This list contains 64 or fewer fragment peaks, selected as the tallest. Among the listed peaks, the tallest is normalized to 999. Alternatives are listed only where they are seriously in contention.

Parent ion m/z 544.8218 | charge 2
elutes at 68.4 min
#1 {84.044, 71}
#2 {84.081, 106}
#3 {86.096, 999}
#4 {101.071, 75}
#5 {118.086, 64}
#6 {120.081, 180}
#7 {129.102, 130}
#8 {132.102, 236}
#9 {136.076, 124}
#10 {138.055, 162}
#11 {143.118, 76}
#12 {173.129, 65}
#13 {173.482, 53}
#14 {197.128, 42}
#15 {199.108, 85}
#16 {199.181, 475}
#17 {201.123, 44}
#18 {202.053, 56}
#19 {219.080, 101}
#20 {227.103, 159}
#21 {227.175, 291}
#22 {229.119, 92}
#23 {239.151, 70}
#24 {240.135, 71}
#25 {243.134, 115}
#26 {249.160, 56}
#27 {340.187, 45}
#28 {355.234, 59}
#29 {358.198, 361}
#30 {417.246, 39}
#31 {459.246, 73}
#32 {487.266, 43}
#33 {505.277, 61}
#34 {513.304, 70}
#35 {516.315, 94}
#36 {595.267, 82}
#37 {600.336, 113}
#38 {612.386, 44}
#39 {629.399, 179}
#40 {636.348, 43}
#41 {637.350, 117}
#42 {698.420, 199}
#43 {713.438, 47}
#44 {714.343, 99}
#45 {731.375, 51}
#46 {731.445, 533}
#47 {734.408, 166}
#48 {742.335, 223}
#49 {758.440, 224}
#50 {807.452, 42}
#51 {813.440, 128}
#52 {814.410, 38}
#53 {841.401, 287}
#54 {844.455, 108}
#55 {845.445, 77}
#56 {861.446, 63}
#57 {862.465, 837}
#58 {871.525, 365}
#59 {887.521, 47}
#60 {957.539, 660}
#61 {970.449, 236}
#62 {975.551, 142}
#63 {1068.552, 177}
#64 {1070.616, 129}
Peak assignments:
84.044: immonium E-H2O
84.081: immonium K-NH3
86.096: immonium L/I
101.071: immonium Q
120.081: immonium F
132.102: y_1+
199.108: internal TP
199.181: a_2+
227.103: internal PE
227.175: b_2+
243.134: y_2-H2O+
340.187: y_3-H2O+
355.234: b_3+
358.198: y_3+
459.246: y_4+
505.277: internal QKFT
612.386: b_5-H2O+
713.438: b_6-H2O+
731.445: b_6+
734.408: y_6+
844.455: y_7-H2O+
845.445: y_7-NH3+
862.465: y_7+
957.539: b_8+
975.551: y_8+
Sequences that fit: {"LLQKFTPEI": 0.99}
Mods: none
Chemical formula: C52H85N11O14
Matched intensity: 58%
Cleavages seen: 6 of 8
Protein's organism: Homo sapiens
Residues whose order the peaks leave open: K4-F5, P7-E8
Another precursor seems to contribute: AM[Oxidation]IELVERL/2 at m/z 545.30, with b_2+ 219.080, y_3+ 417.246, y_4+ 516.315, y_5+ 629.399, y_6+ 758.440, y_7+ 871.525

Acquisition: Sample species: Homo sapiens. Conditions of this sample: run type: fraction series; strain: SK-N-MC expressing HLA-A*02:01; material: cells; health: Ewing sarcoma; treatment: untreated; extract: HLA class I peptides (bb7.2 immunoprecipitation); fraction: 4. Take into account that no protease digestion was applied to these peptides. MS used: Orbitrap Fusion.